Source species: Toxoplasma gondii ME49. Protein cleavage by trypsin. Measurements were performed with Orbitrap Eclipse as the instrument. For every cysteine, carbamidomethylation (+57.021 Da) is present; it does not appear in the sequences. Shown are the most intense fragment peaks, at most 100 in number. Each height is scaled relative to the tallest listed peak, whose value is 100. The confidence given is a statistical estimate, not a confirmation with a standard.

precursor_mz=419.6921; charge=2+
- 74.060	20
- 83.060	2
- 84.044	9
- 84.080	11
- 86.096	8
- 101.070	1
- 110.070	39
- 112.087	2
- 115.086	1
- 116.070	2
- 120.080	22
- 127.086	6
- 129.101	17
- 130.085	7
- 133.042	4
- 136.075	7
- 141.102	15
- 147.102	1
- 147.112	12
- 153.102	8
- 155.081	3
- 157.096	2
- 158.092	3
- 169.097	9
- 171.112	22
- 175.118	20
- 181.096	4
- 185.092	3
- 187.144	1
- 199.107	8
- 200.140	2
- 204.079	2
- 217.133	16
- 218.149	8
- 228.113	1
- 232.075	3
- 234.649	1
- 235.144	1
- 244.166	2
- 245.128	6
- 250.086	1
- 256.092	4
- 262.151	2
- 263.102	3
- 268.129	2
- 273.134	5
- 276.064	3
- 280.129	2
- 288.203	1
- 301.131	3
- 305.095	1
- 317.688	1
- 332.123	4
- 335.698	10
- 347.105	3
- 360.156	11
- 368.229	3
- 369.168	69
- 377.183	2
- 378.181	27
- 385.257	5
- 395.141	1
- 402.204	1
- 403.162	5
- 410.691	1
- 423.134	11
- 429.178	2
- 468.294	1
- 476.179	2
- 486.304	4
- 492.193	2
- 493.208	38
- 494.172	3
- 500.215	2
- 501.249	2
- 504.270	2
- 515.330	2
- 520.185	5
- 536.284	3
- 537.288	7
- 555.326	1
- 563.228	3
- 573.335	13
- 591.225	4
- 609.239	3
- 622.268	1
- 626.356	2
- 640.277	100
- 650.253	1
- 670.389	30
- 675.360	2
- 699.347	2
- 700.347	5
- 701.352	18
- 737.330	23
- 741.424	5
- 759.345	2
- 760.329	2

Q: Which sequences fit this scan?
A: TPFDCAK
Confidence: 0.99

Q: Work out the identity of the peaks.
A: 74.060 a1, 84.080 immonium K-NH3, 120.080 immonium F, 129.101 y1-H2O, 130.085 y1-NH3, 133.042 immonium C(cam), 147.112 y1, 171.112 a2, 181.096 b2-H2O, 199.107 b2, 200.140 y2-H2O, 204.079 int(CA-CO), 217.133 int(PF-CO), 218.149 y2, 232.075 int(CA), 245.128 int(PF), 263.102 int(FD), 276.064 int(DC), 347.105 int(DCA), 360.156 int(PFD), 369.168 y6++, 378.181 y3, 423.134 int(FDC), 476.179 y4-NH3, 493.208 y4, 494.172 int(FDCA), 520.185 int(PFDC), 591.225 int(PFDCA), 622.268 y5-H2O, 640.277 y5, 737.330 y6

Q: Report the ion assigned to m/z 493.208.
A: The peak at m/z 493.208 is assigned to y4, which represents the last 4 residues (DCAK), charge 1+.

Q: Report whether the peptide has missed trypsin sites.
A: No site was missed.

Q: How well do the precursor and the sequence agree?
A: The m/z should be 419.6918 in theory, so the error is +0.7 ppm.